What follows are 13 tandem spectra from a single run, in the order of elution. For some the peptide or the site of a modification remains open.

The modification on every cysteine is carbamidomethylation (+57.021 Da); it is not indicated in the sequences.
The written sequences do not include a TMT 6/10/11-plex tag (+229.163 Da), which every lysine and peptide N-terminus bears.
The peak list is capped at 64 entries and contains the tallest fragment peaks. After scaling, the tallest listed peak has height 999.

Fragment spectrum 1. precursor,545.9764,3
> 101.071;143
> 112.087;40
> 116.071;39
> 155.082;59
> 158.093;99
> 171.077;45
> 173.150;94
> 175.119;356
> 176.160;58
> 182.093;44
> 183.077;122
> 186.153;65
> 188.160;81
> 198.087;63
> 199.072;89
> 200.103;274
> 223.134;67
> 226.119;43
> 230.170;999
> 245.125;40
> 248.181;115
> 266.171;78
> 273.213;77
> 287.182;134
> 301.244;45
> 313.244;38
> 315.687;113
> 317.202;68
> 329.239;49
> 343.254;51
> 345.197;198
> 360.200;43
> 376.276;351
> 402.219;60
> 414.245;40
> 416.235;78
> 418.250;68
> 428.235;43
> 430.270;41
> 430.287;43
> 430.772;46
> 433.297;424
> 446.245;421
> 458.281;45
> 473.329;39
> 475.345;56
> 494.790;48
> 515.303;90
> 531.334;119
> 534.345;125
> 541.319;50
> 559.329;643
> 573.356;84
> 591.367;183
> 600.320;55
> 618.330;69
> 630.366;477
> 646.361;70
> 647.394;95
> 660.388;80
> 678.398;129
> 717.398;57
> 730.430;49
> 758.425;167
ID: DTIAQAQSGTGK as its M+1 isotope (0.99)
Marked peaks:
  230.17 tag ion
  559.33 b3
  630.37 b4
  433.30 y2
  446.25 b2
  376.28 y1
  200.10 internal AQ
  345.20 b1
  591.37 y4
  758.43 b5
  101.07 imm(Q)
  287.18 y4-H2O++
  678.40 y5
  534.35 y3
  531.33 a3
  573.36 y4-H2O
  660.39 y5-H2O
  418.25 a2
  317.20 a1
  541.32 b3-H2O
  730.43 a5
  428.24 b2-H2O

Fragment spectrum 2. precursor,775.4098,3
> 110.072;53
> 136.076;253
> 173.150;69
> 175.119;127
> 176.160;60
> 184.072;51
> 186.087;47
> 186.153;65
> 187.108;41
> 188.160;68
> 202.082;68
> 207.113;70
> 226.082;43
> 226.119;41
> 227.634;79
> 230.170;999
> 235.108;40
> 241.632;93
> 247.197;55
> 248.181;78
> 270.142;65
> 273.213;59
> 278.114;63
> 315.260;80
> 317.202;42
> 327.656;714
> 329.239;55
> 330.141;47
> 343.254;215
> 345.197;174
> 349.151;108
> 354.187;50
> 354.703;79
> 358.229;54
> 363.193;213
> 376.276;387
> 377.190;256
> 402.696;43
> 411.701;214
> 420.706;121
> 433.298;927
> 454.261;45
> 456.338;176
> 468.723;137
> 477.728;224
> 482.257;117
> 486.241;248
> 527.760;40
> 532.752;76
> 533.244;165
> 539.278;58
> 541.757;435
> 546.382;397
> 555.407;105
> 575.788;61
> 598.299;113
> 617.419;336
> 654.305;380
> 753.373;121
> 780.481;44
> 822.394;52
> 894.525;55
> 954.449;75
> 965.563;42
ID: DHGDVSNQLYANYAIGK as its M+1 isotope (0.99)
Marked peaks:
  230.17 tag ion
  433.30 y2
  327.66 b4++
  541.76 b8++
  546.38 y3
  376.28 y1
  654.31 b4
  617.42 y4
  377.19 b5++
  136.08 imm(Y)
  477.73 b7++
  411.70 b6-H2O++
  345.20 b1
  533.24 b8-NH3++
  468.72 b7-H2O++
  420.71 b6++
  753.37 b5
  482.26 b2
  598.30 b9++
  349.15 internal YAN
  241.63 b2++
  532.75 b8-H2O++
  954.45 b7
  207.11 internal YA-CO
  202.08 internal SN
  270.14 b3++
  278.11 internal NY
  539.28 b3
  894.53 y6
  110.07 imm(H)
  822.39 b6-H2O
  184.07 internal SN-H2O
  186.09 internal AN
  330.14 internal SNQ
  454.26 a2
  780.48 y5
  965.56 y7
  317.20 a1
  187.11 internal VS
  235.11 internal YA

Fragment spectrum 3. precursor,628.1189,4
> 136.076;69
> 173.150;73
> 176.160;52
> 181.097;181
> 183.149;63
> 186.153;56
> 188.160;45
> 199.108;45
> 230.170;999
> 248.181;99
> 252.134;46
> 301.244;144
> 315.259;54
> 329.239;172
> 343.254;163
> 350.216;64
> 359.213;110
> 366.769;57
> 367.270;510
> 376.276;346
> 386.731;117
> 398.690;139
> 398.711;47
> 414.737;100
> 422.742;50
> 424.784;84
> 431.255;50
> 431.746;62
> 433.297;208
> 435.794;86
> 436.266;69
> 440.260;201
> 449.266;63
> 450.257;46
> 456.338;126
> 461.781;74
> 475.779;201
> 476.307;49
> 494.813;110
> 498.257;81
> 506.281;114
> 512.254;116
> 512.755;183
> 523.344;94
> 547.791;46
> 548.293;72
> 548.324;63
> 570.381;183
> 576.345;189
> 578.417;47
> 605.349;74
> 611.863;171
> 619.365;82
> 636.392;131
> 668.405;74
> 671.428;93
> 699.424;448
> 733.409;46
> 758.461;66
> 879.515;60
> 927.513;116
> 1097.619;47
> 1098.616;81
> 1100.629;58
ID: IINEPTAAALAYGM[Oxidation]DKK (0.70)
Marked peaks:
  230.17 tag ion
  367.27 y2++
  699.42 b4
  376.28 y1
  570.38 b3
  343.25 b1
  456.34 b2
  671.43 a4
  424.78 y3++
  136.08 imm(Y)
  879.52 b6-H2O
  315.26 a1

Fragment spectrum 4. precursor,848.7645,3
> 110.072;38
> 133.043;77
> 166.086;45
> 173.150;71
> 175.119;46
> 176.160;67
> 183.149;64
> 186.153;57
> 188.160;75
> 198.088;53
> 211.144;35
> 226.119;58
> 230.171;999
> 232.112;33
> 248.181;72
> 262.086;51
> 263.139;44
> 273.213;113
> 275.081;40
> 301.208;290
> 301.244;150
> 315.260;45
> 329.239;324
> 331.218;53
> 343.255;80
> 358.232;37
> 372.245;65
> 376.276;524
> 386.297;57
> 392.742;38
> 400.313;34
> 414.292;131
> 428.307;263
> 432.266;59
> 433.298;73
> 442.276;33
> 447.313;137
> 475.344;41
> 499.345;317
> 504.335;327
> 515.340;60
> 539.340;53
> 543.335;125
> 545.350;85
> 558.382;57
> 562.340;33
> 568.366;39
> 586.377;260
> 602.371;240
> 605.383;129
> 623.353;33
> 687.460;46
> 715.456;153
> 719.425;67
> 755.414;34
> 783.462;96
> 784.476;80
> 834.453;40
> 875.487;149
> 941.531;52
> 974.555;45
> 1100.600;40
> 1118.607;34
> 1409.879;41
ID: TTLGLCVGSVM[Oxidation]NCADNTGAK as its M+1 isotope (0.99)
Marked peaks:
  230.17 tag ion
  376.28 y1
  504.34 y3
  602.37 b4
  715.46 b5
  875.49 b6
  447.31 y2
  605.38 y4
  545.35 b3
  133.04 imm(C(cam))
  719.43 y5
  432.27 b2
  331.22 b1
  687.46 a5
  974.56 b7
  834.45 y6
  1100.60 b9-H2O
  1118.61 b9

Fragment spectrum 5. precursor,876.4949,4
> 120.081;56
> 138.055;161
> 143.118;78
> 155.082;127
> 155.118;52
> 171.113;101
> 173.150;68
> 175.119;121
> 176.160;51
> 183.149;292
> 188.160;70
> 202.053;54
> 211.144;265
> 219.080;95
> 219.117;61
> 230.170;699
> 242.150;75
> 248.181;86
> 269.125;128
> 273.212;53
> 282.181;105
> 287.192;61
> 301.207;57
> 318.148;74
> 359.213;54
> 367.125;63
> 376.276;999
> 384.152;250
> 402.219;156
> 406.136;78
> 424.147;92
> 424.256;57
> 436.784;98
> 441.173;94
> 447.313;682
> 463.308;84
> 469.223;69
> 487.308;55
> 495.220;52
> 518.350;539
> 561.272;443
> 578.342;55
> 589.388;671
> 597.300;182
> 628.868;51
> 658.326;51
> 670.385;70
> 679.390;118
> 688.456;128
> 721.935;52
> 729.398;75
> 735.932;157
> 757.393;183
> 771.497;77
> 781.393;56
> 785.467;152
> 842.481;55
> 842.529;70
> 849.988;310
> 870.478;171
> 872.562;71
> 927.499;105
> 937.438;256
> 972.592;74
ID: GDIKPGETTLVEPTSGNTGIGLAM[Oxidation]VAAAK as its M+1 isotope (0.98)
Marked peaks:
  376.28 y1
  230.17 tag ion
  447.31 y2
  589.39 y4
  518.35 y3
  849.99 b12++
  735.93 b10++
  402.22 b2
  785.47 b11++
  688.46 y5
  155.08 internal PG
  679.39 b9++
  171.11 internal GI
  436.78 b4++
  219.08 internal AM[Oxidation]
  143.12 internal GI-CO
  771.50 y6-CH4SO
  242.15 internal GLA
  318.15 internal AM[Oxidation]V
  872.56 b4
  842.53 y7-CH4SO
  670.39 b9-H2O++
  287.19 b1
  487.31 a3
  578.34 b7++
  628.87 b8++

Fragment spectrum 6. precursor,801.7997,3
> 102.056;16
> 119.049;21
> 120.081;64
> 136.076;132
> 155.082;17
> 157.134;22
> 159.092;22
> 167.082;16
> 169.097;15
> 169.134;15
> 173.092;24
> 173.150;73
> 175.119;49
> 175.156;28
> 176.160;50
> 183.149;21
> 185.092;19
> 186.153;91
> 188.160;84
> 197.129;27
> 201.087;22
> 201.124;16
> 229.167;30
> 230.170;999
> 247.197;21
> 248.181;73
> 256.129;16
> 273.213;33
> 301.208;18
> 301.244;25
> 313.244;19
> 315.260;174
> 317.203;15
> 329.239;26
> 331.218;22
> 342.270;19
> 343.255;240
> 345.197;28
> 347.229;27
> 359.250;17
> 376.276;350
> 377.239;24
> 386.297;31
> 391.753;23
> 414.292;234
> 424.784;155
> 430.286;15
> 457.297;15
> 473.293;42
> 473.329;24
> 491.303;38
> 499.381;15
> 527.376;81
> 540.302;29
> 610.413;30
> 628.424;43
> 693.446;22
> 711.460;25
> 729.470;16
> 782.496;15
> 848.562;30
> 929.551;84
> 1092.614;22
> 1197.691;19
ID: IALTTAEYLAYDKDK as its M+1 isotope (0.99)
Marked peaks:
  230.17 tag ion
  376.28 y1
  343.26 b1
  414.29 b2
  315.26 a1
  424.78 y3++
  136.08 imm(Y)
  929.55 b7
  527.38 b3
  628.42 b4
  473.29 y2-H2O
  491.30 y2
  386.30 a2
  610.41 b4-H2O
  848.56 y3
  711.46 b5-H2O
  173.09 internal TA
  1092.61 b8
  201.09 internal AE
  1197.69 y6
  155.08 internal TA-H2O
  359.25 y1-NH3
  102.06 imm(E)
  729.47 b5
  782.50 b6-H2O
  499.38 a3

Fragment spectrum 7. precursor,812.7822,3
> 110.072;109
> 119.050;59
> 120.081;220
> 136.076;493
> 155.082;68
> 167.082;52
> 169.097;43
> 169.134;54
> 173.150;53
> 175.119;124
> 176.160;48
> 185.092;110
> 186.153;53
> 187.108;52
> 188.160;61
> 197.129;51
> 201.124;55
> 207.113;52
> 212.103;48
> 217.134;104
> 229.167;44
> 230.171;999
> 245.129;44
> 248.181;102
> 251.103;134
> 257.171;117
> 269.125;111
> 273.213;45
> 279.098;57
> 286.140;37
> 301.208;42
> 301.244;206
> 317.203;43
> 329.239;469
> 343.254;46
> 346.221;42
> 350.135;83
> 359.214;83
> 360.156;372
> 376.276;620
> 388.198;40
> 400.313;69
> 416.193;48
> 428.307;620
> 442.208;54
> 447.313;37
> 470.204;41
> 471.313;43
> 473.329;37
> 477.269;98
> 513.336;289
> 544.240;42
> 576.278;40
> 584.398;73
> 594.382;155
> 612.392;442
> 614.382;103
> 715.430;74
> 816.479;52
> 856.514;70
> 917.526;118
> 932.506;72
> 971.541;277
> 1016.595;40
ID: VVPSPFDYADVVTTTTHK as its M+1 isotope (0.99)
Marked peaks:
  230.17 tag ion
  376.28 y1
  428.31 b2
  136.08 imm(Y)
  329.24 b1
  612.39 b4
  360.16 internal PFD
  513.34 y2
  971.54 b7
  120.08 imm(F)
  301.24 a1
  594.38 b4-H2O
  251.10 internal DY-CO
  917.53 y6
  257.17 y2++
  185.09 internal PS
  110.07 imm(H)
  217.13 internal PF-CO
  614.38 y3
  350.14 internal DYA
  715.43 y4
  584.40 a4
  856.51 b6
  400.31 a2
  279.10 internal DY
  201.12 internal VT
  169.13 internal VP-CO
  816.48 y5
  167.08 internal PS-H2O
  197.13 internal VP
  245.13 internal PF
  544.24 internal PSPFD
  1016.60 y7
  286.14 internal ADV

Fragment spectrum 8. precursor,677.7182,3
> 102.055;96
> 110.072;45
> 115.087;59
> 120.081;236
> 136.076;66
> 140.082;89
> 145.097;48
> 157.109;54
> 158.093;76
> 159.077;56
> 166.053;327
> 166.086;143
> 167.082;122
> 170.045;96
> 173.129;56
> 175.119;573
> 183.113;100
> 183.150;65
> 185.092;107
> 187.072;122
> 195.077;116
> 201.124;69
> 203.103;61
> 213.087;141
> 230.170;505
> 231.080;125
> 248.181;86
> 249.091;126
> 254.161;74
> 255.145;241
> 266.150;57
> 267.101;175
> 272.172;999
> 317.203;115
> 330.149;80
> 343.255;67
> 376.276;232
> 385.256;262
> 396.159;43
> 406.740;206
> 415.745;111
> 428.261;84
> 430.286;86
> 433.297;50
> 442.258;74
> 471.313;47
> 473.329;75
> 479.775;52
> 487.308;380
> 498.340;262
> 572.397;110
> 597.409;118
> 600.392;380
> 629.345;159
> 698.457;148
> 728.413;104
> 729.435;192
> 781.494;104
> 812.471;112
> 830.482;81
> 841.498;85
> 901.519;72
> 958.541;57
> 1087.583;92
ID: SLGLETAGEVM[Oxidation]TVLIPR (0.99)
Marked peaks:
  272.17 y2
  175.12 y1
  230.17 tag ion
  600.39 b4
  487.31 b3
  498.34 y4
  385.26 y3
  255.15 y2-NH3
  729.44 b5
  698.46 y6
  249.09 internal M[Oxidation]T
  231.08 internal M[Oxidation]T-H2O
  187.07 internal GE
  597.41 y5
  317.20 b1
  812.47 b6-H2O
  572.40 a4
  781.49 y7-CH4SO
  183.11 internal TV-H2O
  102.06 imm(E)
  1087.58 b9
  430.29 b2
  830.48 b6
  158.09 y1-NH3
  254.16 y2-H2O
  901.52 b7
  201.12 internal TV
  958.54 b8
  173.13 internal TV-CO
  159.08 internal GE-CO
  157.11 y1-H2O

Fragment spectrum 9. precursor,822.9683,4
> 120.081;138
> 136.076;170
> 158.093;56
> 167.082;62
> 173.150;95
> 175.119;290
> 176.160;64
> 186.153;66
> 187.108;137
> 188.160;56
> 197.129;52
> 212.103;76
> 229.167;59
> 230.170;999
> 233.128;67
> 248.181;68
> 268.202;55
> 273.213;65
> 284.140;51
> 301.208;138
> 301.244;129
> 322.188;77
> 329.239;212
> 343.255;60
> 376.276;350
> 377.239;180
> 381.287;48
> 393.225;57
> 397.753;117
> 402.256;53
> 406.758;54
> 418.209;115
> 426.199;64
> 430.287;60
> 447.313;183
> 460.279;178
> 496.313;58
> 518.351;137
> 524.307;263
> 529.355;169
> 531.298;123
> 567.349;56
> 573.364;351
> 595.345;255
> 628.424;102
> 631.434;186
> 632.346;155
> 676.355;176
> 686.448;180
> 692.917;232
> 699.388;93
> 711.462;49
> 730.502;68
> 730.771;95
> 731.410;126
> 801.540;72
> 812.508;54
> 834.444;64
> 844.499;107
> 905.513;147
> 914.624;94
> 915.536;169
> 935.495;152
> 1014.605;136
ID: VMLIPEKDPNVDLIM[Oxidation]VATGTGIAPYR as its M+1 isotope (0.90)
Marked peaks:
  230.17 tag ion
  573.36 b3
  175.12 y1
  692.92 b8++
  329.24 b1
  686.45 b4
  460.28 b2
  136.08 imm(Y)
  935.50 y9
  905.51 b12++
  301.24 a1
  418.21 y3-NH3
  699.39 internal PEKD
  834.44 y8
  426.20 internal DPNV
  158.09 y1-NH3

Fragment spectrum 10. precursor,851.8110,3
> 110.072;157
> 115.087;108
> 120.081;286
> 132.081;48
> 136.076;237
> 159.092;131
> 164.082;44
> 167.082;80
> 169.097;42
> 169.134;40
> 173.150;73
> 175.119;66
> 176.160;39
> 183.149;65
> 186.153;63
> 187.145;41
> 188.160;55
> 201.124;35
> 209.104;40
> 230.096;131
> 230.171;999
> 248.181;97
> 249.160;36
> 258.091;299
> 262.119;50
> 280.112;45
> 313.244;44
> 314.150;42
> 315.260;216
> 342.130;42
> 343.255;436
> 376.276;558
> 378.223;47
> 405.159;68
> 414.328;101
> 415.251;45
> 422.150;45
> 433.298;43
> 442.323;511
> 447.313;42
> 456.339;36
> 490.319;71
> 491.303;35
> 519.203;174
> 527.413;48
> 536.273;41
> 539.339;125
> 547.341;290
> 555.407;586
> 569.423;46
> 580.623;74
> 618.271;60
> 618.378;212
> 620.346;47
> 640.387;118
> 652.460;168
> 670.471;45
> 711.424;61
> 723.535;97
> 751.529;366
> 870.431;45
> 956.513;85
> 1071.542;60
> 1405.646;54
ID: LVLPVPCFNVIN[Deamidated]GGSHAGNK as its M+1 isotope (0.90)
Marked peaks:
  230.17 tag ion
  555.41 b3
  376.28 y1
  442.32 b2
  343.26 b1
  751.53 b5
  258.09 internal PC
  547.34 y3
  120.08 imm(F)
  315.26 a1
  618.38 y4
  519.20 internal PCFN
  652.46 b4
  110.07 imm(H)
  230.10 internal PC-CO
  414.33 a2
  723.54 a5
  956.51 y8
  490.32 y2
  405.16 internal PCF
  618.27 internal PCFNV
  1071.54 y9
  262.12 internal FN
  527.41 a3
  378.22 y5++
  422.15 internal CFN
  536.27 y9++
  209.10 internal HA

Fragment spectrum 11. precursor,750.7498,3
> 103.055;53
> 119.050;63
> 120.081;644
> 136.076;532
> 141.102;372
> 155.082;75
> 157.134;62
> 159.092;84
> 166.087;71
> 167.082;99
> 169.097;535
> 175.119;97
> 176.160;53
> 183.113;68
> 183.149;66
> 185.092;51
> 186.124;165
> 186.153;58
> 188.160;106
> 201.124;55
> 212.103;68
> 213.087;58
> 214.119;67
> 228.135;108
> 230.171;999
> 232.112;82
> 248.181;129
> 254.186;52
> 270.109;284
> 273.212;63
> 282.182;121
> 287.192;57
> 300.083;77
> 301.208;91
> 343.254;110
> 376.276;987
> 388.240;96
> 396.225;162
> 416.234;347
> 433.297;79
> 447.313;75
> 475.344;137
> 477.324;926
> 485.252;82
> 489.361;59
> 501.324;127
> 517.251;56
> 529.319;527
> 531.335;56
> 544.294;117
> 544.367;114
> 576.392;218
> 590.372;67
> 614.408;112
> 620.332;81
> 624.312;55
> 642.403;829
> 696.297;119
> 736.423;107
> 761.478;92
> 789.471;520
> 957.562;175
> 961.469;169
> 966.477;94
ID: GELLFPAINVN[Deamidated]DCVTK as its M+1 isotope (0.80); alternatively GELLFPAIN[Deamidated]VNDCVTK as its M+1 isotope (0.10)
Marked peaks (top candidate):
  230.17 tag ion
  376.28 y1
  477.32 y2
  642.40 b4
  120.08 imm(F)
  169.10 internal PA
  529.32 b3
  789.47 b5
  141.10 internal PA-CO
  416.23 b2
  576.39 y3
  957.56 b7
  186.12 internal NV-CO
  396.23 internal PAIN
  501.32 a3
  282.18 internal PAI
  614.41 a4
  228.14 internal IN
  736.42 y4
  388.24 a2
  966.48 y6
  761.48 a5
  183.11 internal VT-H2O
  214.12 internal NV
  287.19 b1
  201.12 internal VT

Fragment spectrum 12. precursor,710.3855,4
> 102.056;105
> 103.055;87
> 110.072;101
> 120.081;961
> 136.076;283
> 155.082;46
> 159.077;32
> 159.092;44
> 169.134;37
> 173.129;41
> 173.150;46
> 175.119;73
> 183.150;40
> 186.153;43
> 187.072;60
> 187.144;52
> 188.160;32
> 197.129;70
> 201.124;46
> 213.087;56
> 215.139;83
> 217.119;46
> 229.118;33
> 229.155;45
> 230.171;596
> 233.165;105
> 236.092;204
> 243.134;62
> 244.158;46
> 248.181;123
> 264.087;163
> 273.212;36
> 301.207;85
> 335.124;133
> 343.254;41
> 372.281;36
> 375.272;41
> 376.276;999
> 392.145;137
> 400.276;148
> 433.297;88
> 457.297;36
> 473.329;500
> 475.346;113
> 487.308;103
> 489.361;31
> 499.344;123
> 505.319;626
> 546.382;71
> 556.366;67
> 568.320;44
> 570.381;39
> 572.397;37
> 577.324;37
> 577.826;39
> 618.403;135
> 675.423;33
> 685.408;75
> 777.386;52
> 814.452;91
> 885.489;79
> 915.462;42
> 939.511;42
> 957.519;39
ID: AVVGEEALSSEDHLYLEFLEK as its M+2 isotope (0.99)
Marked peaks:
  376.28 y1
  120.08 imm(F)
  505.32 y2
  230.17 tag ion
  136.08 imm(Y)
  400.28 b2
  618.40 y3
  499.34 b3
  102.06 imm(E)
  487.31 y2-H2O
  110.07 imm(H)
  814.45 b6
  301.21 b1
  215.14 internal LE-CO
  885.49 b7
  685.41 b5
  556.37 b4
  243.13 internal LE
  187.07 internal GE
  777.39 b13++
  244.16 y2-H2O++
  201.12 internal LS
  915.46 b15++
  173.13 internal LS-CO
  577.83 y7-NH3++ isotope
  577.32 y7-NH3++
  372.28 a2
  273.21 a1
  159.08 internal GE-CO

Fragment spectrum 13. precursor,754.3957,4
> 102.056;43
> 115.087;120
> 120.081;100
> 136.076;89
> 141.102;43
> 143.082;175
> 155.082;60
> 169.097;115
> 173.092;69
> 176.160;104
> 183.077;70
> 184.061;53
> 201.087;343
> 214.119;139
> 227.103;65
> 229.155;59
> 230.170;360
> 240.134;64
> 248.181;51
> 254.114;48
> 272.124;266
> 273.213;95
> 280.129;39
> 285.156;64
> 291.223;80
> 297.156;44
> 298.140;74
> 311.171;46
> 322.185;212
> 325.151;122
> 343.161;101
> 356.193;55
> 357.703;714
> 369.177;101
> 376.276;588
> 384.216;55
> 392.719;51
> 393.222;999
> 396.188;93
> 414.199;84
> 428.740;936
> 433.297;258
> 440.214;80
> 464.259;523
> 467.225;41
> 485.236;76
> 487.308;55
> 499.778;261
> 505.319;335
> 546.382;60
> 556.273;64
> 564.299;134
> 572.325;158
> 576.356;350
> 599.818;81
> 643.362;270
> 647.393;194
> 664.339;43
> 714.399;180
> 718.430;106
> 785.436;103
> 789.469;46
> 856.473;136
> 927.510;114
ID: AAAEAAAAAAEAEAAAAAEAAAAEAAAAEK as its M+1 isotope (0.90)
Marked peaks:
  376.28 y1
  230.17 tag ion
  576.36 y3
  505.32 y2
  643.36 b5
  272.12 internal AAE
  647.39 y4
  714.40 b6
  572.33 b4
  214.12 internal AAA
  856.47 b8
  927.51 b9
  718.43 y5
  785.44 b7
  343.16 internal AAEA
  273.21 a1
  285.16 internal AAAA
  487.31 y2-H2O
  254.11 internal AAE-H2O
  789.47 y6
  102.06 imm(E)

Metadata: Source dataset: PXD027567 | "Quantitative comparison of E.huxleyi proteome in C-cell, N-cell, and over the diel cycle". Organism of origin: Emiliania huxleyi. Protein digestion was performed with trypsin. Fragment spectra were generated by HCD and measured on Q Exactive HF.